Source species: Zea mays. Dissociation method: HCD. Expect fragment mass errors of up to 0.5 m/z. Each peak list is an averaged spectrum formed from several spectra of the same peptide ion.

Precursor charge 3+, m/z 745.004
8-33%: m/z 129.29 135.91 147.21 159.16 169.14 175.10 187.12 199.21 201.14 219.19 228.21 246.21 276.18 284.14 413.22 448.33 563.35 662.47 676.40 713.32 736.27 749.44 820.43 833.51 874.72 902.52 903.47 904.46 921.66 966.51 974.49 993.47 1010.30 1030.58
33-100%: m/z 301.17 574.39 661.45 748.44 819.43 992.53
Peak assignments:
- 175.10: y1
- 301.17: b2
- 448.33: b3
- 563.35: b4
- 574.39: y5
- 661.45: y6
- 662.47: y6 iso1
- 676.40: b5
- 736.27: y15++
- 748.44: y7
- 749.44: y7 iso1
- 819.43: y8
- 903.47: b8-H2O
- 904.46: b8-H2O iso1
- 966.51: y9
- 974.49: b9-H2O
- 992.53: b9
- 993.47: b9 iso1
Sequences that fit:
1. YHFDLSGTAFGAM(+15.99)ASSGLNDR	99%
Mods: oxidation on M13
Formula: C96H141N27O33S
Theoretical neutral mass: 2231.9906 Da
Backbone bonds with an ion: 12 of 20
Stretches of unproven order: Y1-H2, G7-A9, F10-A12, G17-D20